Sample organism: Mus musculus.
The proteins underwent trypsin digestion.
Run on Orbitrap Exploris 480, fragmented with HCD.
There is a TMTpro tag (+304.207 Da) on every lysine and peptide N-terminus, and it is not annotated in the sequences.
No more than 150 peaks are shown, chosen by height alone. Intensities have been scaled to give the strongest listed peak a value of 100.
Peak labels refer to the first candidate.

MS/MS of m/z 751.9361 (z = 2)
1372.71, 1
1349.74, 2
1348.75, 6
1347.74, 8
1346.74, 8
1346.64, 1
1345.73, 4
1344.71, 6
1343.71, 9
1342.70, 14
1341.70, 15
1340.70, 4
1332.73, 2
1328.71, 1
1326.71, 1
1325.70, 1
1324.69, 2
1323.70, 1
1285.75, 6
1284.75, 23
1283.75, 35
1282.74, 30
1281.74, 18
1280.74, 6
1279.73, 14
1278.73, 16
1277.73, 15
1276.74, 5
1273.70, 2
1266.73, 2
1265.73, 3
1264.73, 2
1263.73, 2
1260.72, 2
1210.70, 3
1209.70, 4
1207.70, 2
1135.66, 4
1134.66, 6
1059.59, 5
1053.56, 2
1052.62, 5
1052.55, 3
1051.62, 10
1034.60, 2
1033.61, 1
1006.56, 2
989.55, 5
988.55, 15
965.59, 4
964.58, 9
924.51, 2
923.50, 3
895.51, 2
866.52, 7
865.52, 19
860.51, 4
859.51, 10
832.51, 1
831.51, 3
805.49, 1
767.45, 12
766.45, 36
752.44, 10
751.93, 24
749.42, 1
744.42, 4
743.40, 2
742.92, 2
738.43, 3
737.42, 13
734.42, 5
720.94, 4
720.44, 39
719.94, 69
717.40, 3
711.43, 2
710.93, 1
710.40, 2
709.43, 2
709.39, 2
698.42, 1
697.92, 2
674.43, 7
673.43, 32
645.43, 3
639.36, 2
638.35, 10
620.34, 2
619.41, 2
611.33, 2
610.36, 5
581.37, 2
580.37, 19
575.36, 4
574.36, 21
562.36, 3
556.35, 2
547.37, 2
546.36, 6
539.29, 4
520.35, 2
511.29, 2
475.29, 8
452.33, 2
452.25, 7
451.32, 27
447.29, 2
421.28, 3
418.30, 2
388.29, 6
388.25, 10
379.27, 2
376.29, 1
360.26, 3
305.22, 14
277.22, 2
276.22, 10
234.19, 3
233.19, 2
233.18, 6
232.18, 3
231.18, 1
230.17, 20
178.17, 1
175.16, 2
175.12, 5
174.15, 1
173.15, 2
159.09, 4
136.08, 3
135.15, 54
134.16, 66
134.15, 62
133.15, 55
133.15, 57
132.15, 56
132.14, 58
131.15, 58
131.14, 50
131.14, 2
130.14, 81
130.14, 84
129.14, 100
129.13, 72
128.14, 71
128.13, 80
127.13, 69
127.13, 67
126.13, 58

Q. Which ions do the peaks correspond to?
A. y1 (451.32), y2 (580.37), y3 (766.45), y4 (865.52), y5 (964.58), y6 (1051.62), b1 (452.25), b2 (539.29), b3 (638.35), b4 (737.42), b5 (923.50), b6 (1052.55), y2-H2O (562.36), y3-NH3 (749.42), y6-H2O (1033.61), y6-NH3 (1034.60), b2-CH4SO (475.29), b3-CH4SO (574.36), b3-H2O (620.34), b4-CH4SO (673.43), b5-CH4SO (859.51), b6-CH4SO (988.55), a2 (511.29), a3 (610.36), a4 (709.43), a5 (895.51), precursor-CH4SO++ (719.94), precursor++ (751.93), W immonium (159.09), intact tag (305.22), reporter (126.13), reporter (127.13), reporter (127.13), reporter (128.13), reporter (128.14), reporter (129.13), reporter (129.14), reporter (130.14), reporter (130.14), reporter (131.14), reporter (131.14), reporter (131.15), reporter (132.14), reporter (132.15), reporter (133.15), reporter (133.15), reporter (134.15), reporter (134.16), reporter (135.15), y1 isotope (452.33), b3-CH4SO isotope (575.36), y2 isotope (581.37), b3 isotope (639.36), b4-CH4SO isotope (674.43), precursor-CH4SO++ isotope (720.44), precursor-CH4SO++ 2nd isotope (720.94), b4 isotope (738.43), y3 isotope (767.45), b5-CH4SO isotope (860.51), y4 isotope (866.52), b5 isotope (924.51), y5 isotope (965.59), b6-CH4SO isotope (989.55), y6 isotope (1052.62), b6 isotope (1053.56)

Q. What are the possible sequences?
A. M[+15.9949]SVVWEK
Chance of being right: 99%
Alternatives: nothing close

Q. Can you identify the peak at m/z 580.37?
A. At m/z 580.37: y2, corresponding to the last 2 residues (EK), charge 1+.